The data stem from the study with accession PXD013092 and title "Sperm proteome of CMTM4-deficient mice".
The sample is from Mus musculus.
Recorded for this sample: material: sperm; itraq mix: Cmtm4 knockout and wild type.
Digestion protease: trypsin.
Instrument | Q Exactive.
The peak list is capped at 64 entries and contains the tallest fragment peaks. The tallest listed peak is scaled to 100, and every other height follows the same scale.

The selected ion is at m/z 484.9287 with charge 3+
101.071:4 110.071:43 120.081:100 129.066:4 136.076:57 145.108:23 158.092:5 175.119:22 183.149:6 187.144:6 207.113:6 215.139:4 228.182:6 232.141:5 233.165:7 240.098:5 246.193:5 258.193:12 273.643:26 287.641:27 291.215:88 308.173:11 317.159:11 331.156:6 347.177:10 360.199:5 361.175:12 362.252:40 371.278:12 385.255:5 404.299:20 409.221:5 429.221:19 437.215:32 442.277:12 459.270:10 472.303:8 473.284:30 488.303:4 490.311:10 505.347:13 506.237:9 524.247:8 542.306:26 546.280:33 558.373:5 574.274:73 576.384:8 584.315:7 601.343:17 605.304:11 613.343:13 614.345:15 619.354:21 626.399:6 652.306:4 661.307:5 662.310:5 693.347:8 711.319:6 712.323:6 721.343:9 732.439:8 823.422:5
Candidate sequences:
1. (+144.10)-YEHFLEQAK(+144.10) (confident)
Mods: an iTRAQ 4-plex tag on the N-terminus and an iTRAQ 4-plex tag on K9; Chemical formula: C62[13C]6H101N15[15N]2O18; Calculated mass: 1451.7652 Da; Precursor mass error: -0.7 ppm; Neutral mass: 1451.764 Da
What each peak is:
101.071 4 imm. Q
110.071 43 imm. H
120.081 100 imm. F
129.066 4 ?
136.076 57 imm. Y
145.108 23 tag ion
158.092 5 ?
175.119 22 ?
183.149 6 ?
187.144 6 ?
207.113 6 ?
215.139 4 ?
228.182 6 ?
232.141 5 ?
233.165 7 ?
240.098 5 ?
246.193 5 ?
258.193 12 ?
273.643 26 ?
287.641 27 b3++
291.215 88 y1
308.173 11 b1
317.159 11 ?
331.156 6 ?
347.177 10 ?
360.199 5 ?
361.175 12 b4++
362.252 40 y2
371.278 12 ?
385.255 5 ?
404.299 20 ?
409.221 5 a2
429.221 19 ?
437.215 32 b2
442.277 12 ?
459.270 10 ?
472.303 8 y3-H2O
473.284 30 y3-NH3
488.303 4 ?
490.311 10 y3
505.347 13 ?
506.237 9 ?
524.247 8 ?
542.306 26 ?
546.280 33 a3
558.373 5 ?
574.274 73 b3
576.384 8 ?
584.315 7 ?
601.343 17 y4-H2O
605.304 11 ?
613.343 13 ?
614.345 15 ?
619.354 21 y4
626.399 6 ?
652.306 4 ?
661.307 5 ?
662.310 5 ?
693.347 8 a4
711.319 6 ?
712.323 6 ?
721.343 9 b4
732.439 8 y5
823.422 5 ?